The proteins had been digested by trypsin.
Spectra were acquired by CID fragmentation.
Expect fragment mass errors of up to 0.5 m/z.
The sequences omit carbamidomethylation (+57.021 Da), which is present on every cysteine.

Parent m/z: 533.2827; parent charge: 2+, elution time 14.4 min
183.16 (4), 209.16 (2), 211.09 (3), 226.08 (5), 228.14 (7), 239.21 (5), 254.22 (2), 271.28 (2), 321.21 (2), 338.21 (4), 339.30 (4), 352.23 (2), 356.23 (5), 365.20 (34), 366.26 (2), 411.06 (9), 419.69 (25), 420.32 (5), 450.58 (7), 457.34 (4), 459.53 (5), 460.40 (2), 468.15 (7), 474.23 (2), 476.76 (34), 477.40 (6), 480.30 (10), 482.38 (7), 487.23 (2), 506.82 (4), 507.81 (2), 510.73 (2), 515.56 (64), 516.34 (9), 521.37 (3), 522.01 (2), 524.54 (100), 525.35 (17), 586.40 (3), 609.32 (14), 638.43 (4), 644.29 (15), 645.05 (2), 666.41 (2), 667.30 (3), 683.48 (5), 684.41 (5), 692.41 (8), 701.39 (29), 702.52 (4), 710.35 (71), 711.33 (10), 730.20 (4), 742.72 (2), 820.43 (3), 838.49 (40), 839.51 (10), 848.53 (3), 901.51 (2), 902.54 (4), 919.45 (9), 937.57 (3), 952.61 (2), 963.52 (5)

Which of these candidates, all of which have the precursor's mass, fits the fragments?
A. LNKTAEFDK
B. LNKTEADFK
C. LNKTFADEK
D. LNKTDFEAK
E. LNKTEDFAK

Answer: E
Matching the b and y ions to the spectrum gives 11 for A, 13 for B, 12 for C, 12 for D and 16 for E.

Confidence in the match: 0.99
Identified fragments: 524.54 -> parent-H2O++; 710.35 -> y_6; 838.49 -> y_7; 476.76 -> y_8++; 365.20 -> y_3; 701.39 -> b_6; 419.69 -> y_7++; 609.32 -> y_5; 480.30 -> y_4; 711.33 -> y_6 iso1; 839.51 -> y_7 iso1; 919.45 -> b_8; 692.41 -> y_6-H2O; 228.14 -> b_2; 356.23 -> b_3; 684.41 -> b_6-NH3; 702.52 -> b_6 iso1; 339.30 -> b_3-NH3; 457.34 -> b_4; 338.21 -> b_3-H2O; 586.40 -> b_5; 211.09 -> b_2-NH3; 848.53 -> b_7; 366.26 -> y_3 iso1; 952.61 -> y_8; 901.51 -> b_8-H2O